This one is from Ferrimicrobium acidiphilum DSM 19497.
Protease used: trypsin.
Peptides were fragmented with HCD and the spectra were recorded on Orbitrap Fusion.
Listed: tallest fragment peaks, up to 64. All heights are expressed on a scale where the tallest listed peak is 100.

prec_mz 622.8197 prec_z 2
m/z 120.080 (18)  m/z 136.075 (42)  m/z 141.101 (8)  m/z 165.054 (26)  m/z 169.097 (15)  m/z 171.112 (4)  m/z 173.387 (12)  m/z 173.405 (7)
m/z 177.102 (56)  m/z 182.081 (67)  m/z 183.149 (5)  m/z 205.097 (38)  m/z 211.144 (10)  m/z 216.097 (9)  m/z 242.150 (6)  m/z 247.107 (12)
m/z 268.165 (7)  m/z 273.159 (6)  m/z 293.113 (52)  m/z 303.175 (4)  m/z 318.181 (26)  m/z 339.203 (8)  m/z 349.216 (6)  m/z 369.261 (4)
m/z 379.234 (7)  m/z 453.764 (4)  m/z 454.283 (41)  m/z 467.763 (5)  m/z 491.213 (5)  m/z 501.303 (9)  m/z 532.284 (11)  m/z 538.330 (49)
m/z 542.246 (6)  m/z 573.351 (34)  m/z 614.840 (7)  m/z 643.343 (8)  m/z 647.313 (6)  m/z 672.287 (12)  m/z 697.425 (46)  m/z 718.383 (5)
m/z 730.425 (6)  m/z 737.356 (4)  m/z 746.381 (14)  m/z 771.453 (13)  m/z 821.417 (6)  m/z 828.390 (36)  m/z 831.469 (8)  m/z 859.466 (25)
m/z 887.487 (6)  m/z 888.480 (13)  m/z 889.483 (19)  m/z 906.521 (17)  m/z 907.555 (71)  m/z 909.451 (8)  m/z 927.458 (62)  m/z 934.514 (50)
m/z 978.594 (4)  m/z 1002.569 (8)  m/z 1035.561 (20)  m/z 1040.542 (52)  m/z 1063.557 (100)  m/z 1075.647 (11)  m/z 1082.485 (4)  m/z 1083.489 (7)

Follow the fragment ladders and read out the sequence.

The precursor, m/z 622.8197 with charge state 2+, has neutral mass 1243.625 Da.

The y ladder begins at 19.018 (water plus a proton) and is read from the C-terminus:
y1 182.081: +163.063 = Y
y(n) 672.287: +490.206 = a gap, not read here
y(n) 828.390: +156.103 = R
y(n) 927.458: +99.068 = V
y(n) 1040.542: +113.084 = L/I
Delta (MH+ - last y): 204.09 = tentatively F + G, order unknown

We read the b series from the N-terminus, starting from a proton (1.007):
b2 205.097: +204.090 = tentatively F + G, order unknown
b3 318.181: +113.084 = L/I
b5 573.351: +255.170 = tentatively R + V, order unknown
b7 771.453: +198.102 = tentatively P + T, order unknown
b8 934.514: +163.061 = Y
b9 1063.557: +129.043 = E
Subtracting water and the last b ion from MH+: 163.06 = Y

Partial sequence: (204.090 Da)LVR(198.102 Da)YEY. L = Leu or Ile.

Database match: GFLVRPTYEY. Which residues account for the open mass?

204.090 Da is GF, whose residues add up to 204.090.
198.102 Da is PT, whose residues add up to 198.100.
Whole peptide: calculated 1243.624 Da, measured 1243.625.

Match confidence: secure
What each peak is: {"120.080": "immonium F", "136.075": "immonium Y", "177.102": "a2", "182.081": "y1", "205.097": "b2", "293.113": "y2-H2O", "318.181": "b3", "369.261": "int. LVR", "467.763": "b8^2", "491.213": "int. PTYE", "532.284": "b9^2", "573.351": "b5", "672.287": "y5", "771.453": "b7", "828.390": "y6", "906.521": "a8", "909.451": "y7-H2O", "927.458": "y7", "934.514": "b8", "1035.561": "a9", "1040.542": "y8", "1063.557": "b9"}